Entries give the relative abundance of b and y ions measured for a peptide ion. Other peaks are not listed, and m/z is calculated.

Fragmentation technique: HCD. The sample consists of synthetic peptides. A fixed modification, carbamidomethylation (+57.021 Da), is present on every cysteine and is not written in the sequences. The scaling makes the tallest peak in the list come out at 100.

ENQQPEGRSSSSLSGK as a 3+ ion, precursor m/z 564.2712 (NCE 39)
147.113 20 y1
204.134 34 y2
244.093 6 b2
291.166 38 y3
372.151 4 b3
404.250 4 y4
483.254 24 y10++
491.282 4 y5
513.734 1 b9++
547.775 10 y11++
596.302 100 y12++
660.331 3 y13++
724.360 2 y14++
752.378 4 y8
965.501 5 y10
1094.544 4 y11
1191.596 11 y12

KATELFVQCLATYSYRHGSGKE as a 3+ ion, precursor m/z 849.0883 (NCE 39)
148.060 77 y1
200.139 60 b2
276.155 15 y2
420.209 17 y4
430.230 17 b4
467.230 53 y8++
477.230 26 y5
543.314 53 b5
614.289 41 y6
690.382 100 b6
770.390 26 y7
789.451 47 b7
917.509 30 b8
933.454 24 y8
1020.486 85 y9
1077.540 25 b9
1183.549 60 y10
1284.597 67 y11
1355.634 54 y12

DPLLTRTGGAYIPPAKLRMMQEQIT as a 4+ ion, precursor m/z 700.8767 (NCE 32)
120.066 100 y1
213.087 72 b2
233.150 44 y2
326.171 86 b3
439.255 15 b4
456.251 8 b9++
491.769 18 b10++
573.301 33 b11++
629.843 14 b12++
678.370 6 b13++
728.399 6 b20+++
771.085 7 b21+++
771.910 69 y13++
814.099 11 b22+++
826.462 7 b16++
854.473 6 b8
856.786 20 b23+++
982.532 35 b10
1145.595 41 b11
1220.646 8 b22++
1258.679 36 b12

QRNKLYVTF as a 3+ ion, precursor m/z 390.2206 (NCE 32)
166.086 100 y1
267.134 14 y2
285.167 7 b2
399.210 8 b3
402.230 11 b6++
527.305 13 b4
640.389 16 b5
803.452 5 b6

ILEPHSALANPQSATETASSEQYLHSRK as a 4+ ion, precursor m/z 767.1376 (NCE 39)
147.113 65 y1
227.175 48 b2
303.214 21 y2
390.246 55 y3
527.305 99 y4
617.812 33 y10++
640.389 41 y5
653.331 16 y11++
677.362 20 b6
703.855 40 y12++
748.399 47 b7
768.376 100 y13++
803.452 38 y6
818.900 20 y14++
861.483 33 b8
897.935 28 y16++
931.511 48 y7
932.520 58 b9
1046.563 50 b10
1060.553 20 y8
1147.585 38 y9
1234.617 67 y10
1305.655 42 y11
1406.702 23 y12

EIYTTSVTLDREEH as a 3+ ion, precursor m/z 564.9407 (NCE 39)
156.077 100 y1
243.134 17 b2
285.119 8 y2
285.635 3 y4++
343.149 1 y5++
399.691 5 y6++
406.197 1 b3
414.162 3 y3
450.215 21 y7++
499.749 12 y8++
507.245 1 b4
543.265 14 y9++
570.263 22 y4
593.789 10 y10++
644.312 6 y11++
685.290 23 y5
798.374 29 y6
899.422 76 y7
998.490 19 y8
1085.522 27 y9
1186.570 13 y10
1287.618 3 y11

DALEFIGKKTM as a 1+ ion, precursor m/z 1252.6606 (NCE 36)
187.071 15 b2
251.106 2 y2
300.155 51 b3
379.201 20 y3
429.198 100 b4
507.296 21 y4
564.317 35 y5
576.266 52 b5
677.401 14 y6
689.350 9 b6
746.372 4 b7
824.470 10 y7
874.467 2 b8
953.512 3 y8
1002.562 15 b9
1066.597 1 y9
1103.609 9 b10
1137.634 3 y10

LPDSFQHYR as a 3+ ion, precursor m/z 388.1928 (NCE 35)
175.119 84 y1
211.144 9 b2
238.124 16 y3++
338.182 60 y2
375.688 25 y5++
419.204 50 y6++
475.241 100 y3
476.717 56 y7++
525.244 35 y8++
603.300 66 y4
750.368 30 y5
837.400 55 y6
952.427 67 y7

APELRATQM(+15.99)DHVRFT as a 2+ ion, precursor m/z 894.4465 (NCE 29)
169.097 3 b2
298.140 4 b3
423.235 3 y3
522.303 4 y4
567.325 6 b5
633.798 4 b11++
659.362 100 y5
745.880 40 y12++
761.383 13 b13++
774.389 5 y6
810.402 6 y13++
834.917 9 b14++
1129.531 48 b10
1221.568 5 y10

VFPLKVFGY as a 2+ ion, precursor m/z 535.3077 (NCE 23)
182.081 1 y1
239.103 1 y2
247.144 23 b2
344.197 1 b3
386.171 1 y3
412.239 100 y7++
444.771 1 b8++
457.281 1 b4
485.239 1 y4
485.773 5 y8++
585.376 1 b5
613.334 1 y5
684.444 1 b6
726.419 1 y6
823.471 47 y7
831.513 1 b7
888.534 1 b8
970.540 1 y8